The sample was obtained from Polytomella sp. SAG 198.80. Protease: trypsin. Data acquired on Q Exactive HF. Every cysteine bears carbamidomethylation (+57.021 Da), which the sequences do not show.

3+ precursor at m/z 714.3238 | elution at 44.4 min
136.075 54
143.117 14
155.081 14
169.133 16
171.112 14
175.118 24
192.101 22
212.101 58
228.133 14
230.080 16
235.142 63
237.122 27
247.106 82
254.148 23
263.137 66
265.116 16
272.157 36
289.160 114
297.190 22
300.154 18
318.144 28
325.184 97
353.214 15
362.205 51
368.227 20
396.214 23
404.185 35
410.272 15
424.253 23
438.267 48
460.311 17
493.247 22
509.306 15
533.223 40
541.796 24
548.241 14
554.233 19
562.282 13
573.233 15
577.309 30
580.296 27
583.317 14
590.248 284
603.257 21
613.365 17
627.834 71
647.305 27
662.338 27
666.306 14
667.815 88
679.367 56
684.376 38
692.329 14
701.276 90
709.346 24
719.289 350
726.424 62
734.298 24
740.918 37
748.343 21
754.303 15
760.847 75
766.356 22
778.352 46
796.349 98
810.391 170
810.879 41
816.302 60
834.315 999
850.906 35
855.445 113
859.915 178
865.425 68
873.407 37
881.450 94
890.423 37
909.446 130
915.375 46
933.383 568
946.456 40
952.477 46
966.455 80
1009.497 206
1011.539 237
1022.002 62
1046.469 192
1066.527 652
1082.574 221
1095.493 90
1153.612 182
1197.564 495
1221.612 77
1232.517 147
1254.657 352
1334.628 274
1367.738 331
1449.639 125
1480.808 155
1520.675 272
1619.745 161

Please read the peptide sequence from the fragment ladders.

From precursor m/z 714.3238 and charge 3+, the neutral mass comes to 2139.950 Da.

y series from the C-terminal end, starting value H2O + H+ (19.018):
y1 175.118: +156.100 = R
y2 289.160: +114.042 = N
y3 404.185: +115.025 = D
y4 533.223: +129.038 = E
y5 590.248: +57.025 = G
y6 719.289: +129.041 = E
y7 834.315: +115.026 = D
y8 933.383: +99.068 = V
y9 1046.469: +113.086 = L/I
The gap from the last y ion to the whole peptide (MH+) is 1094.49, which corresponds to an unassigned stretch

Series: b; read from: N-terminus; start: a proton (1.007):
b2 263.137: +262.130 = a gap that could be V + Y
b3 362.205: +99.068 = V
b4 493.247: +131.042 = M
b? 796.349: +303.102 = an unassigned stretch
b? 966.455: +170.106 = a gap that could be A + V, or G + L/I
b? 1095.493: +129.038 = E

So far the sequence reads (262.130 Da)VM(303.102 Da)(170.106 Da)ELVDEGEDNR, with masses in place of the unread parts. L stands for leucine or isoleucine, which have the same mass.

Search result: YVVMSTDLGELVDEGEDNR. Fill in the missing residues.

262.130 Da is YV, whose residues add up to 262.132.
303.102 Da is STD, whose residues add up to 303.107.
170.106 Da is LG, whose residues add up to 170.106.
Total: 2139.963 Da calculated, 2139.950 Da from the precursor.

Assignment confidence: 0.99
Peak assignments: 175.12 y1 | 289.16 y2 | 404.19 y3 | 533.22 y4 | 590.25 y5 | 719.29 y6 | 834.32 y7 | 933.38 y8 | 1046.47 y9 | 263.14 b2 | 362.21 b3 | 493.25 b4 | 796.35 b7 | 966.46 b9 | 1095.49 b10 | 701.28 y6-H2O | 816.30 y7-H2O | 915.38 y8-H2O | 235.14 a2 | 300.15 internal LGE | 318.14 internal VMS | 136.08 Y immonium
Looks chimeric with: YTAPNIILTAAGVEHETLVK (3+, m/z 714.06): 265.12 b2 | 460.31 y4 | 855.45 y7 | 1011.54 y9 | 1082.57 y10 | 1153.61 y11 | 1254.66 y12 | 1367.74 y13